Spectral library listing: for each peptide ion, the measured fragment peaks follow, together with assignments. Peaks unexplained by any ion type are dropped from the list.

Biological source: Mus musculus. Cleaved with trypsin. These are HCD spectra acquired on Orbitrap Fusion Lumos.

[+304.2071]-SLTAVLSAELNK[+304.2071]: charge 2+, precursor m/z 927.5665
[305.2151, 390] = whole tag, [392.2470, 449] = b1, [451.3203, 999] = y1, [505.3320, 265] = b2, [565.3644, 467] = y2, [606.3777, 499] = b3
[659.4034, 152] = b4-H2O, [677.4139, 892] = b4, [678.4467, 465] = y3, [776.4838, 840] = b5, [807.4886, 312] = y4, [878.5330, 177] = y5
[889.5728, 611] = b6, [918.5643, 138] = parent-H2O(2+), [958.5825, 149] = b7-H2O, [965.5607, 428] = y6, [976.6030, 268] = b7, [1029.6295, 275] = b8-H2O
[1078.6418, 407] = y7, [1176.6810, 464] = b9
Confidence: confident, 99%

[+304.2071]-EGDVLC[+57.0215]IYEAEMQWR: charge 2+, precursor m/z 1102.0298
[136.0756, 144] = imm Y, [158.0924, 130] = y1-NH3, [175.1190, 344] = y1, [305.2149, 138] = whole tag, [434.2564, 360] = b1, [606.3070, 999] = b3
[620.2987, 520] = y4, [705.3757, 295] = b4, [818.4607, 489] = b5, [820.3781, 531] = y6, [978.4859, 642] = b6, [1091.5630, 158] = b7
[1112.4750, 285] = y8, [1225.5682, 204] = y9, [1385.6018, 227] = y10, [1498.6902, 242] = y11, [1597.7516, 666] = y12, [1769.7948, 265] = y14
Confidence: confident, 99%

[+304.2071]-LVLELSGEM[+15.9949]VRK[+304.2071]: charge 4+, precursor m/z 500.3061
[102.0552, 141] = imm E, [173.1286, 27] = internal LS-CO, [201.1237, 27] = internal LS, [215.1394, 83] = internal LE-CO, [225.1236, 24] = internal LE-H2O, [243.1346, 70] = internal LE
[305.2148, 108] = whole tag, [353.7481, 37] = y3(2+), [390.3041, 142] = a1, [395.2672, 25] = y4-CH4SO(2+), [418.2992, 677] = b1, [427.2680, 26] = y4(2+)
[451.3199, 71] = y1, [459.7910, 27] = y5-CH4SO(2+), [488.2995, 197] = y6-CH4SO(2+), [489.3719, 69] = a2, [491.7889, 38] = y5(2+), [511.7844, 16] = y6-NH3(2+)
[517.3679, 999] = b2, [520.2993, 260] = y6(2+), [531.8162, 555] = y7-CH4SO(2+), [563.8151, 581] = y7(2+), [588.3583, 293] = y8-CH4SO(2+), [590.3951, 32] = y2-NH3
[602.4583, 29] = a3, [611.3504, 15] = y8-H2O(2+), [620.3574, 258] = y8(2+), [630.4527, 464] = b3, [652.8791, 186] = y9-CH4SO(2+), [675.8734, 41] = y9-H2O(2+)
[684.8785, 150] = y9(2+), [709.4214, 41] = y10-CH4SO(2+), [731.4995, 37] = a4, [741.4218, 26] = y10(2+), [759.4953, 537] = b4, [872.5773, 15] = b5
Confidence: confident, 99%

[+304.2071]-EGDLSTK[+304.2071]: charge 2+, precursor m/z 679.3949
[305.2144, 287] = whole tag, [406.2627, 143] = a1, [434.2578, 398] = b1, [451.3206, 428] = y1, [491.2790, 82] = b2, [552.3685, 310] = y2
[606.3065, 999] = b3, [621.3917, 26] = y3-H2O, [639.4013, 389] = y3, [670.3919, 122] = parent-H2O(2+), [691.3948, 43] = a4, [719.3914, 352] = b4
[752.4849, 502] = y4, [778.4239, 53] = a5, [788.4167, 68] = b5-H2O, [806.4221, 306] = b5, [867.5128, 75] = y5, [879.4706, 43] = a6
[889.4611, 95] = b6-H2O, [906.5167, 28] = y6-H2O, [907.4689, 135] = b6, [924.5342, 309] = y6
Confidence: confident, 99%

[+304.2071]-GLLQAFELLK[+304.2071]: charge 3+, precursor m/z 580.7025
[101.0710, 87] = imm Q, [102.0547, 33] = imm E, [120.0807, 522] = imm F, [172.1081, 19] = internal QA-CO, [191.1181, 90] = internal AF-CO, [200.1028, 18] = internal QA
[215.1390, 31] = internal EL-CO, [219.1129, 98] = internal AF, [242.1495, 52] = internal LQ, [243.1336, 19] = internal EL, [249.1229, 43] = internal FE-CO, [277.1184, 195] = internal FE
[282.7056, 11] = y2(2+), [305.2143, 82] = whole tag, [348.1556, 43] = internal AFE, [362.2371, 47] = b1, [390.2024, 17] = internal FEL, [447.3246, 54] = a2
[451.3199, 999] = y1, [475.3200, 455] = b2, [476.2142, 16] = internal QAFE, [560.4097, 37] = a3, [564.4041, 668] = y2, [588.4038, 523] = b3
[677.4884, 210] = y3, [688.4699, 27] = a4, [716.4628, 476] = b4, [759.5039, 27] = a5, [770.4755, 40] = b5-NH3, [787.5003, 723] = b5
[806.5308, 124] = y4, [906.5685, 20] = a6, [934.5710, 81] = b6, [953.5984, 25] = y5, [1063.6115, 167] = b7
Confidence: confident, 99%